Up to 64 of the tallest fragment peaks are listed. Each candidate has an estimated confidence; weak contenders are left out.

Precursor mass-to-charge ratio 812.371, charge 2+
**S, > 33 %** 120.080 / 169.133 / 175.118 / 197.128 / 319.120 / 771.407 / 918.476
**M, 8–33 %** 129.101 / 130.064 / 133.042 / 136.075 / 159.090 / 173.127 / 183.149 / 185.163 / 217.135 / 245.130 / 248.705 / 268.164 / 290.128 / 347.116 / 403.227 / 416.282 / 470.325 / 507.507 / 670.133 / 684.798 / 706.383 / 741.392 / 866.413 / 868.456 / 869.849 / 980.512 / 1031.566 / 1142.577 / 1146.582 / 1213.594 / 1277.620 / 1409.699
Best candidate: C[Carbamidomethyl]WMDLFPASNAGVR [high, 90%]
Molecular formula: C71H106N20O20S2 | Monoisotopic mass: 1622.7334 Da | Bond coverage: 6 of 13 | Source protein: Uncharacterized protein (NITMOv2_0729, A0A0K2G8A3) | Residues: 67-80 | Species: Nitrospira moscoviensis
Peak labels:
* 771.407 = y8
* 319.120 = a2
* 175.118 = y1
* 918.476 = y9
* 120.080 = F immonium
* 347.116 = b2
* 1146.582 = y11
* 1277.620 = y12
* 1031.566 = y10
* 133.042 = a1
* 245.130 = internal-FP
* 159.090 = W immonium

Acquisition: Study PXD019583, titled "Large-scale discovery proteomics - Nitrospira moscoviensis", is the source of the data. This one is from Nitrospira moscoviensis. The sample: run type: fraction series; strain: M-1; genome: NZ_CP011801.1; material: cells; medium: NOB mineral salts medium with nitrite; setting: membrane bioreactor, steady state; extract: soluble protein fraction, high pH reversed-phase fractionated; fraction: high pH fraction 7. Proteins were subjected to digestion with trypsin. Mass spectrometer used: Q Exactive.